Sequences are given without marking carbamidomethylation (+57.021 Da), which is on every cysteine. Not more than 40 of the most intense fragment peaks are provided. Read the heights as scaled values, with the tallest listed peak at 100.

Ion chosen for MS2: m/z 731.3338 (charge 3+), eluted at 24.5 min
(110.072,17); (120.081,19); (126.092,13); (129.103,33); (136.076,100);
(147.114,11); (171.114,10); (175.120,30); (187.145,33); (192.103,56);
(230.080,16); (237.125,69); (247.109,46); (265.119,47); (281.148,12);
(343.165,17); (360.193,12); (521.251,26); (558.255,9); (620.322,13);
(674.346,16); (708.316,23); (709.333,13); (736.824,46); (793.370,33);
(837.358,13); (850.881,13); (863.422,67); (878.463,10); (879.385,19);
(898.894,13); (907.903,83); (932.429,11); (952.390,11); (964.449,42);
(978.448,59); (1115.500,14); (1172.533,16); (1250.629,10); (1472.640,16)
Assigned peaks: 175.120: y1 +R, 521.251: y4 +SCV, 620.322: y5 +V, 863.422: y7 +GW, 978.448: y8 +N(deam), 1115.500: y9 +H, 558.255: y9²⁺, 1172.533: y10 +G, 708.316: y13²⁺ +GGE, 1472.640: y14 +G, 736.824: y14²⁺, 793.370: y15²⁺ +L, 850.881: y16²⁺ +D, 879.385: y17²⁺ +G, 907.903: y18²⁺ +G, 964.449: y19²⁺ +I, 265.119: b2 +YT, 898.894: y18-H2O²⁺, 247.109: b2-H2O, 360.193: b3-H2O, 237.125: a2, 171.114: internal IG, 230.080: internal GGD, 343.165: internal IGGD, 110.072: H immonium, 136.076: Y immonium
Peptide call: YTIGGDLGGGEGHN(deam)GWVSCVR
Assignment confidence: 99%
Theoretical neutral mass: 2190.9753 Da | Precursor error: +2.0 ppm | Matched intensity: 77% | Order taken from the database: Y1-T2, G9-E11, G15-W16, S18-V20

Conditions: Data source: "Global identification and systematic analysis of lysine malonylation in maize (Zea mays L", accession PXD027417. Species: Zea mays. Qualitative survey of lysine malonylation in maize young leaves. Leaf protein pooled from three plants was digested, fractionated and enriched with an anti-malonyllysine antibody, then analysed by LC-MS/MS to map malonylation sites; there is no comparison between conditions. Experimental condition: strain: Qingnong-11; material: young leaves; time: four-leaf stage; setting: greenhouse, 25 °C; extract: anti-malonyllysine antibody enrichment of tryptic peptides. Cleaved with trypsin. Which instrument and fragmentation? Q Exactive Plus and HCD.